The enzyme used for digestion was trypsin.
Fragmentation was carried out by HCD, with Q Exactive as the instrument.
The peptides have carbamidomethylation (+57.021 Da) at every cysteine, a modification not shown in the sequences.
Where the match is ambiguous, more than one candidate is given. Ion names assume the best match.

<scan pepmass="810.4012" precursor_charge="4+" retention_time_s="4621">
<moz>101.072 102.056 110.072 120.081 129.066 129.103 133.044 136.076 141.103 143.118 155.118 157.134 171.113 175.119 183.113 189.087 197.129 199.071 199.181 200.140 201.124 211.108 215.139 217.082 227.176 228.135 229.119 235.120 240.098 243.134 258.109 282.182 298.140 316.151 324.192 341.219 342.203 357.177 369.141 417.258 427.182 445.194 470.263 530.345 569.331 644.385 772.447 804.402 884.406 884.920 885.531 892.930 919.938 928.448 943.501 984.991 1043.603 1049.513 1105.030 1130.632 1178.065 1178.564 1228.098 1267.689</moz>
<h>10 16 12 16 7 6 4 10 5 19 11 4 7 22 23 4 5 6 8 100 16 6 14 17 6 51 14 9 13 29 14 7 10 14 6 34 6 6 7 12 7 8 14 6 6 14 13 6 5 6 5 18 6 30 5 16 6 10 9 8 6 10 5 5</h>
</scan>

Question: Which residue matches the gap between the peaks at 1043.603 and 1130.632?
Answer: The gap comes to 87.029. The residue that fits is serine (S), residue mass 87.032.

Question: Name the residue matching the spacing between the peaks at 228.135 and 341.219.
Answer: The residue matching the gap of 113.084 is leucine or isoleucine (L/I), residue mass 113.084.

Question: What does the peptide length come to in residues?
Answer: 27 residues.

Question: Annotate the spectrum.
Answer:
- y1, 175.12
- y2, 417.26
- y3, 530.35
- y4, 644.39
- y5, 772.45
- y6, 885.53
- y8, 1043.60
- y9, 1130.63
- y10, 1267.69
- y14(2+), 892.93
- y15(2+), 928.45
- y16(2+), 984.99
- y17(2+), 1049.51
- y19(2+), 1178.07
- b2, 228.14
- b3, 341.22
- b4, 470.26
- b5, 569.33
- y13-17(2+), 804.40
- y15-17(2+), 919.94
- y18-17(2+), 1105.03
- b2-17, 211.11
- b3-17, 324.19
- a2, 200.14
- internal SE-28, 189.09
- internal SE-18, 199.07
- internal LL-28, 199.18
- internal EV-28, 201.12
- internal LE-28, 215.14
- internal SE, 217.08
- internal LL, 227.18
- internal EV, 229.12
- internal EQ-18, 240.10
- internal LE, 243.13
- internal EQ, 258.11
- internal EVS-18, 298.14
- internal EVS, 316.15
- internal LEV, 342.20
- internal VEQ, 357.18
- internal EVSE, 445.19
- imm Q, 101.07
- imm E, 102.06
- imm H, 110.07
- imm C(cam), 133.04
- y19(2+)+i, 1178.56

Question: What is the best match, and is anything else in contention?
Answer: NLLEVSEVEQELACQNDHSSALQNIK[+114.0429]R (confidence 99%)

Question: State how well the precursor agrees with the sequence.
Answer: The error is +2.2 ppm, given a calculated m/z of 810.3994.

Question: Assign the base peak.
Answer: What appears at m/z 200.140 is a2, namely the first 2 residues (NL), charge 1+, minus CO.

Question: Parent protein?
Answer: Vacuolar protein sorting-associated protein 45 (VPS45, Q9NRW7), residues 346 to 372.